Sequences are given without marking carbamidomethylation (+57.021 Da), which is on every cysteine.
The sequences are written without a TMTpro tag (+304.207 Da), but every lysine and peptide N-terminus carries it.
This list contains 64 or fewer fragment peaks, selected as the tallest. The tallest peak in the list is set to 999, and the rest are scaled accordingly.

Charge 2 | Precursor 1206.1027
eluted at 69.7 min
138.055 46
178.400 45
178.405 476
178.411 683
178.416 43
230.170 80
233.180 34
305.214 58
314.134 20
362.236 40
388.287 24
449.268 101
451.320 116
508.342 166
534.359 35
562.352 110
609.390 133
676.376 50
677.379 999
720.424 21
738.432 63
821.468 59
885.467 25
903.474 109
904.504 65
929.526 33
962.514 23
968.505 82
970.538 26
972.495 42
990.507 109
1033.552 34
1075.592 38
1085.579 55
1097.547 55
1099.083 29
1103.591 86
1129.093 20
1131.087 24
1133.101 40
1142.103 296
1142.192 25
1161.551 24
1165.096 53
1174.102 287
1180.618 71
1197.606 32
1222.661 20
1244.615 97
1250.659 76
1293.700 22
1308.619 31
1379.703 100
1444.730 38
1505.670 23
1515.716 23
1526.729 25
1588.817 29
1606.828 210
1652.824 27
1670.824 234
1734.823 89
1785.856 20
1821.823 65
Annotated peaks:
y1+: 451.320
y2+: 508.342
y3+: 609.390
y4+: 738.432
y5+: 885.467
y7+: 1161.551
y8+: 1308.619
y12+: 1734.823
b1+: 362.236
b2+: 449.268
b3+: 562.352
b4+: 677.379
b6+: 903.474
b7+: 990.507
b8+: 1103.591
b9+: 1250.659
b10+: 1379.703
b11+: 1526.729
y4-H2O+: 720.424
y5-CH4SO+: 821.468
y6-CH4SO+: 968.505
y7-CH4SO+: 1097.547
y8-CH4SO+: 1244.615
y10-CH4SO+: 1444.730
y12-CH4SO+: 1670.824
y13-CH4SO+: 1785.856
b7-H2O+: 972.495
b8-H2O+: 1085.579
a3+: 534.359
a7+: 962.514
a8+: 1075.592
a9+: 1222.661
parent-CH4SO++: 1174.102
PES internal: 314.134
cleaved tag: 305.214
Hits: {"GSLDPESIFEM[Oxidation]M[Oxidation]ETGK": 0.99}
Mods: oxidation on M11 and oxidation on M12
Chemical formula: C91[13C]14H169N19[15N]4O36S2
Precursor mass error: +0.6 ppm
Share of listed intensity explained: 58%
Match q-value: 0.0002
Source protein: Exosome complex component RRP42 (EXOSC7, Q15024)
Position in protein: 245-260
Taxon: Homo sapiens
Residues whose order the peaks leave open: P5-E6

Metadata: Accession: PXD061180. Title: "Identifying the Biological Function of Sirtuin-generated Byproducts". Sample: Homo sapiens. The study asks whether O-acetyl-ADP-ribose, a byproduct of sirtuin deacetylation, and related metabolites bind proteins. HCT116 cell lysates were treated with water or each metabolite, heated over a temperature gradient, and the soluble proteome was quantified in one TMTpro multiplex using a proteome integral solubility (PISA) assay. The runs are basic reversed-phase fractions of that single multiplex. Experimental condition: strain: HCT116; material: cell lysate; extract: soluble fraction after 48-58 °C heat gradient; multiplexed treatments: water control, O-acetyl-ADP-ribose, ADP-ribose, nicotinamide, NAD, AMP (1 mM each). Protein cleavage by trypsin. The fragmentation method was HCD, and the measurements were made on Orbitrap Fusion Lumos.